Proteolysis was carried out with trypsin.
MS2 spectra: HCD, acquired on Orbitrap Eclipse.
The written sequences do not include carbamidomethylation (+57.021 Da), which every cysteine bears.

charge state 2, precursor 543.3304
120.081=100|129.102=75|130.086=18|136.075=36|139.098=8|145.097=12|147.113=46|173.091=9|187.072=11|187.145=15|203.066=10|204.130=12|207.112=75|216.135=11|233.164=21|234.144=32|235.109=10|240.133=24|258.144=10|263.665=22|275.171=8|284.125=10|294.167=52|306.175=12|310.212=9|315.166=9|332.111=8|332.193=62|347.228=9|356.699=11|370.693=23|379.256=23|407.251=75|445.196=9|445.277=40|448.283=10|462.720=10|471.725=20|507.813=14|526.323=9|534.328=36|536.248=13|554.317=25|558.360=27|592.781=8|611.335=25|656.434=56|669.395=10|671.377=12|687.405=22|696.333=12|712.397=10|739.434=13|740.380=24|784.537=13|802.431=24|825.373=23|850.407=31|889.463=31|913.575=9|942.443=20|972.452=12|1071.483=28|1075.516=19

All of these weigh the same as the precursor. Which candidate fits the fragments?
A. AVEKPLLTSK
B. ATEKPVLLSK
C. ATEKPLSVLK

Pick B, ATEKPVLLSK. The matched b and y ions number 4 for A, 9 for B and 6 for C.

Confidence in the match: confident
Assignments: y(1)-H2O+ 129.102, y(1)-NH3+ 130.086, a(2)+ 145.097, y(1)+ 147.113, b(2)+ 173.091, y(2)-H2O+ 216.135, y(2)+ 234.144, b(3)-H2O+ 284.125, internal PVL 310.212, y(3)+ 347.228, y(8)-H2O++ 448.283, y(9)++ 507.813, precursor-H2O++ 534.328, y(6)+ 656.434, b(7)+ 739.434, y(7)+ 784.537, y(8)+ 913.575